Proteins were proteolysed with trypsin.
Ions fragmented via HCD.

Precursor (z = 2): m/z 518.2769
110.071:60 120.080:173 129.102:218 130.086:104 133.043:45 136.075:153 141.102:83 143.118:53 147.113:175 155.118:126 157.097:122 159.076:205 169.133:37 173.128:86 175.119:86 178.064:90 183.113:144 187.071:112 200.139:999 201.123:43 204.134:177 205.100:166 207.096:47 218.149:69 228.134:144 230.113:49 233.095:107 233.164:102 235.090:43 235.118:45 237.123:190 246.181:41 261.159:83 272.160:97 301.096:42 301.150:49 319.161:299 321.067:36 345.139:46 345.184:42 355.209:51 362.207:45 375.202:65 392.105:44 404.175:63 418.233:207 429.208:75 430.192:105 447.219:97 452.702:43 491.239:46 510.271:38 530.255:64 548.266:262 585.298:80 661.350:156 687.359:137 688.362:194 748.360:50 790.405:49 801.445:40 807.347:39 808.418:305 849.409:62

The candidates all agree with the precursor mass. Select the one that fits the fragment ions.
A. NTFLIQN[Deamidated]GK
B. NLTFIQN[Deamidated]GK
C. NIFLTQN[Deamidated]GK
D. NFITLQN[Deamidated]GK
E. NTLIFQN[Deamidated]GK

C, namely NIFLTQN[Deamidated]GK.

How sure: very strong
Peak identities: 147.11 -> y1, 204.13 -> y2, 319.16 -> y3, 447.22 -> y4, 548.27 -> y5, 661.35 -> y6, 808.42 -> y7, 228.13 -> b2, 375.20 -> b3, 129.10 -> y1-H2O, 130.09 -> y1-NH3, 301.15 -> y3-H2O, 429.21 -> y4-H2O, 430.19 -> y4-NH3, 530.26 -> y5-H2O, 790.41 -> y7-H2O, 200.14 -> a2, 230.11 -> TQ internal, 233.16 -> IF-CO internal, 261.16 -> IF internal, 345.14 -> TQN[Deamidated] internal, 362.21 -> FLT internal, 120.08 -> immonium F